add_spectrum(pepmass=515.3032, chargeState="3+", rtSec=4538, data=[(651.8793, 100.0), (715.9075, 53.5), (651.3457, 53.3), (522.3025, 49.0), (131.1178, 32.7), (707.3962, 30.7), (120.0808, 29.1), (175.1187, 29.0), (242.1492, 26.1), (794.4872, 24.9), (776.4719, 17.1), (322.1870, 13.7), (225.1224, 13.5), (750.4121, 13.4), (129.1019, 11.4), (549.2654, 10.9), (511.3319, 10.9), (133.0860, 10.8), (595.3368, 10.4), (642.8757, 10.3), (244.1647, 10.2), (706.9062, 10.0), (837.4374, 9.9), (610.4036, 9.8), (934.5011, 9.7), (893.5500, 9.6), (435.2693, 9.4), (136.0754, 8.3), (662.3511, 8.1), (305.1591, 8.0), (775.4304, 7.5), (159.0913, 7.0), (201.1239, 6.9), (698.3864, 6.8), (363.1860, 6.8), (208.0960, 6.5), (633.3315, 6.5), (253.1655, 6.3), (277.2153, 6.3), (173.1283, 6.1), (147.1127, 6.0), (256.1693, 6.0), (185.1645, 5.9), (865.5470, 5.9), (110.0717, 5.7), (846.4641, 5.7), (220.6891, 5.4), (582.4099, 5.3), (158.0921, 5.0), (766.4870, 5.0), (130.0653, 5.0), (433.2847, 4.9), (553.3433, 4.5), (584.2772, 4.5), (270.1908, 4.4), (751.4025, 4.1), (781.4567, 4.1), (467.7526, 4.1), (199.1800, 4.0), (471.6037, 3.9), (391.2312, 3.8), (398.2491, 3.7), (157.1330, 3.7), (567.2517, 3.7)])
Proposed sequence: LQLRVPSVESLFR
Confidence: firm, 99%
Also possible: none found
Modified residues: none
Elemental formula: C70H118N20O19
Calculated monoisotopic mass: 1542.8882 Da
Precursor mass error: -0.3 ppm
Intensity explained: 73%
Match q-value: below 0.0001
From protein: Golgin subfamily A member 4 (GOLGA4, Q13439)
Protein positions: 65-77
Taxon: Homo sapiens
Neutral mass: 1542.888 Da
Order taken from the database: none
Fragment ions: 651.8793 [y11²⁺] | 715.9075 [y12²⁺] | 651.3457 [y5] | 522.3025 [y4] | 707.3962 [y12-NH3²⁺] | 120.0808 [immonium F] | 175.1187 [y1] | 242.1492 [b2] | 794.4872 [b7] | 776.4719 [b7-H2O] | 322.1870 [y2] | 225.1224 [b2-NH3] | 750.4121 [y6] | 511.3319 [b4] | 595.3368 [y10²⁺] | 642.8757 [y11-H2O²⁺] | 706.9062 [y12-H2O²⁺] | 837.4374 [y7] | 610.4036 [b5] | 934.5011 [y8] | 893.5500 [b8] | 435.2693 [y3] | 305.1591 [y2-NH3] | 201.1239 [internal SL] | 633.3315 [y5-H2O] | 173.1283 [internal SL-CO] | 256.1693 [b4²⁺] | 582.4099 [a5] | 158.0921 [y1-NH3] | 766.4870 [a7] | 270.1908 [internal LR] | 467.7526 [y8²⁺] | 398.2491 [internal QLR]
Further peaks fit a co-eluting peptide: AGQGNVGLALLWSEK [z=3] - 147.1127 [y1] | 363.1860 [y3] | 549.2654 [y4] | 584.2772 [b7] | 662.3511 [y5] | 775.4304 [y6]

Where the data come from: Origin (species): Homo sapiens. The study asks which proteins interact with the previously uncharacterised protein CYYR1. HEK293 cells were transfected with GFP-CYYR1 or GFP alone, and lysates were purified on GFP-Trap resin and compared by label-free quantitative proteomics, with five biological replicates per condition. Experimental condition: strain: HEK293; material: cell lysate; extract: GFP-Trap affinity pull-down. Digestion: trypsin. Fragmentation: HCD; instrument: Q Exactive HF-X.